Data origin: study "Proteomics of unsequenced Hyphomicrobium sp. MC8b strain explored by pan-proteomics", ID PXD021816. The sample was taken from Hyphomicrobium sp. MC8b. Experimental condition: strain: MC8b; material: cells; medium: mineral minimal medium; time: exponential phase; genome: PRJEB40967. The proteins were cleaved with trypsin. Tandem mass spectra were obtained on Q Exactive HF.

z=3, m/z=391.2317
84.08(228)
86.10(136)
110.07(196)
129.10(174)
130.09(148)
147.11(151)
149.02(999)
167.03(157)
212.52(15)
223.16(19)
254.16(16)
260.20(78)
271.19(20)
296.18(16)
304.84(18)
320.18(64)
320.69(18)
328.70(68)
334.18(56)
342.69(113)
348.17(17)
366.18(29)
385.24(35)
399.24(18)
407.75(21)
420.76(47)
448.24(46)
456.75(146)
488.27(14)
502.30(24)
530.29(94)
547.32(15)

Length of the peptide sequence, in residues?
It has 9 residues.

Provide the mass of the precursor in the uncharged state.
Mass (neutral) 1170.673 Da, computed as (m/z − 1.00728) × 3.

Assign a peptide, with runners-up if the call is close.
RRPHHIDLK (prob. 0.99)

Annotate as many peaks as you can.
y(1): 147.11
y(2): 260.20
b(4): 547.32
b(5)²⁺: 342.69
b(6)²⁺: 399.24
b(7)²⁺: 456.75
y(1)-H2O: 129.10
y(1)-NH3: 130.09
b(2)-NH3: 296.18
b(4)-NH3: 530.29
b(5)-NH3²⁺: 334.18
b(7)-NH3²⁺: 448.24
int(HID): 366.18
Imm-K-NH3: 84.08
Imm-L/I: 86.10
Imm-H: 110.07

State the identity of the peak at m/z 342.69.
What appears at m/z 342.69 is b(5)²⁺, namely the first 5 residues (RRPHH), charge 2+.

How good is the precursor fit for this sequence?
The error is -0.1 ppm, given a calculated m/z of 391.2317.

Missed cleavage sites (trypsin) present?
Yes, 1; the enzyme did not cut after R1.

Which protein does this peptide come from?
Large ribosomal subunit protein bL32 (rpmF, A0A1I7NQ14, Hyphomicrobium facile), residues 37 to 45; number of other genes with the same peptide: 1.